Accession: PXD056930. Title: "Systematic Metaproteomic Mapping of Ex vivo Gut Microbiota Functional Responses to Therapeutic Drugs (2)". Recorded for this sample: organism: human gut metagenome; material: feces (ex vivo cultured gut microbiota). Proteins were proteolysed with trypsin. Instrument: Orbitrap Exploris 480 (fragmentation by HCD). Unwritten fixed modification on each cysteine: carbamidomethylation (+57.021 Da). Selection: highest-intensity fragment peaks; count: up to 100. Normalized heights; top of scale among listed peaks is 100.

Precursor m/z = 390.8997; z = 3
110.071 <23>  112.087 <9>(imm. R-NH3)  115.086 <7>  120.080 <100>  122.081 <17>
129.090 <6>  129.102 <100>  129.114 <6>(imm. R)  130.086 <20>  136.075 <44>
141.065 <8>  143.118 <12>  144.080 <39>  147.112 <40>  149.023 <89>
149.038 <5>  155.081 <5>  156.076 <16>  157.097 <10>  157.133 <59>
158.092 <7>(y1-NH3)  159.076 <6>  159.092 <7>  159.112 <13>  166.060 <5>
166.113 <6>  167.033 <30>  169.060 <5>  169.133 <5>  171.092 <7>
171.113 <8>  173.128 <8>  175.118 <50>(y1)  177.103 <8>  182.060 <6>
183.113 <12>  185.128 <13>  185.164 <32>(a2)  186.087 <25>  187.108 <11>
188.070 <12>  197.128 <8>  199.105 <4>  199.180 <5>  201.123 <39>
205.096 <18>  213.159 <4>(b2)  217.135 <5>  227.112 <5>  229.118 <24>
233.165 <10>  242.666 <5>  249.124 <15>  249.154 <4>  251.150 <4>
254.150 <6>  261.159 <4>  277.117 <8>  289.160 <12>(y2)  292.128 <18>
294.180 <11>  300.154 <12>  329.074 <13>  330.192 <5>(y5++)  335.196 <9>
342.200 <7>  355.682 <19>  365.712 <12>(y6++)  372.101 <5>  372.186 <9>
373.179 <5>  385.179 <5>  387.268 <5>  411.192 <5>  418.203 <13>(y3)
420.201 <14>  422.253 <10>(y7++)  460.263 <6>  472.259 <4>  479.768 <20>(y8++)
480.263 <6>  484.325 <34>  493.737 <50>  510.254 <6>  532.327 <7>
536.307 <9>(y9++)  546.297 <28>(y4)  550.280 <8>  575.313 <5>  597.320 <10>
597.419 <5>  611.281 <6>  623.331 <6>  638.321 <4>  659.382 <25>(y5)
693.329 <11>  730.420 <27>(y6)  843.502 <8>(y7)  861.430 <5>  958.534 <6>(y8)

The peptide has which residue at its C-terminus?
Arginine [R].

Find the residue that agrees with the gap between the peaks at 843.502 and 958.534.
The observed gap, 115.032, agrees with the residue mass of aspartate (D), 115.027.

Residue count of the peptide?
It contains 10 residues.

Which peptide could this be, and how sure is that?
VIDLALKENR (very high, 99%)